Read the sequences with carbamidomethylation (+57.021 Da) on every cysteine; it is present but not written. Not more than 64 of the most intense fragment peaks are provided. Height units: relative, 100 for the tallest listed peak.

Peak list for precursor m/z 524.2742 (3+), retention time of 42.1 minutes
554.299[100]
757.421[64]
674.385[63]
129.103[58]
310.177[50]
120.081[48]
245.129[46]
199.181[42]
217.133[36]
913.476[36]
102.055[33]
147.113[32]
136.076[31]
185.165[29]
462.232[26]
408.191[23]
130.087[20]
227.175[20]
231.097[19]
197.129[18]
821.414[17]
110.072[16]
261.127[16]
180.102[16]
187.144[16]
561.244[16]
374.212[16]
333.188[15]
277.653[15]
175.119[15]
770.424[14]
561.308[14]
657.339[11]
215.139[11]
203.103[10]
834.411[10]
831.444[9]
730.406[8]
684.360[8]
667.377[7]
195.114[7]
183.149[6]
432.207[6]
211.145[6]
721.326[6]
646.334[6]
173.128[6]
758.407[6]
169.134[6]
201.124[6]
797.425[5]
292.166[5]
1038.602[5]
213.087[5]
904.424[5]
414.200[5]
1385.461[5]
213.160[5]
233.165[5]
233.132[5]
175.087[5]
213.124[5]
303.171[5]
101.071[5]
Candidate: KSSEEITEIPFYK (99%)
PTMs: none | Elemental formula: C72H111N15O24 | Mass error: +5.2 ppm | Matched intensity: 40% | Bonds covered: 7 of 12 | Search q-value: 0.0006 | Protein match: NADH dehydrogenase (Quinone) (TPE_0918, S6A890) | Residues: 91-103 | Measured neutral mass: 1569.801 Da | Order not shown by the fragments: K1-S3, I6-E8, P10-F11
Fragment assignments: 554.299 [y4]; 129.103 [y1-H2O]; 310.177 [y2]; 120.081 [immonium F]; 102.055 [immonium E]; 147.113 [y1]; 136.076 [immonium Y]; 408.191 [int PFY]; 130.087 [y1-NH3]; 561.244 [b5]; 277.653 [y4++]; 561.308 [y9-H2O++]; 667.377 [y5]; 432.207 [b4]; 292.166 [y2-H2O]; 904.424 [b8]; 414.200 [b4-H2O]; 303.171 [b3]
Probable second peptide in the scan: LLM[Oxidation]LVESAR/2 at m/z 524.30, with 175.119 [y1]; 227.175 [b2]; 333.188 [y3]; 374.212 [b3]; 462.232 [y4]; 674.385 [y6]; 821.414 [y7]

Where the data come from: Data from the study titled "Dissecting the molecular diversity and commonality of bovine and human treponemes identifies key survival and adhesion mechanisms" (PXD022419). Experimental condition: organism: Treponema pedis; material: cell pellet. Proteins were cut into peptides with trypsin. Spectra were acquired on Q Exactive.